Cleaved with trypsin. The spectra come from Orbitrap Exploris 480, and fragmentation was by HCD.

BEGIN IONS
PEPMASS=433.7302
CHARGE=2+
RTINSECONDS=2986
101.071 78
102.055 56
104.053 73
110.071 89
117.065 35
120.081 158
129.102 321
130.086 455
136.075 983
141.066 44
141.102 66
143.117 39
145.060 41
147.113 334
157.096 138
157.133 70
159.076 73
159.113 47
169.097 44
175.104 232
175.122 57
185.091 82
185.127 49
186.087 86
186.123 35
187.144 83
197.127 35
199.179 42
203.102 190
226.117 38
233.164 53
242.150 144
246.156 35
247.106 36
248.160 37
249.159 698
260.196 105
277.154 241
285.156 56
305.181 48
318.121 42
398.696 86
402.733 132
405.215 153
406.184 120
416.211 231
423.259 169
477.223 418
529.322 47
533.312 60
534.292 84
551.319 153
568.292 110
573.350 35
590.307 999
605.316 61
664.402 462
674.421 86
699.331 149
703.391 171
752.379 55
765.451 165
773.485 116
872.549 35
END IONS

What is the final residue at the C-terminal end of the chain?
R, that is, arginine.

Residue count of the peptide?
7 amino acid residues.

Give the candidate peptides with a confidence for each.
YLLAAC[Carbamidomethyl]R
Reliability: almost certain

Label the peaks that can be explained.
136.08 is imm Y; 249.16 is a2; 277.15 is b2; 318.12 is y2-NH3; 406.18 is y3; 477.22 is y4; 590.31 is y5; 703.39 is y6

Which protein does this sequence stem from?
6-phosphogluconolactonase (pgl_5, A0A6N2XCU6, Bacteroides intestinalis), residues 329 to 335 (not unique: other genes encoding it, 7).

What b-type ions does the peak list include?
b2.

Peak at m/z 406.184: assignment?
You are looking at y3 at m/z 406.184, which corresponds to the last 3 residues (ACR), charge 1+.

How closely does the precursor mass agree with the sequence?
Using the theoretical m/z of 433.7313, one obtains an error of -2.5 ppm.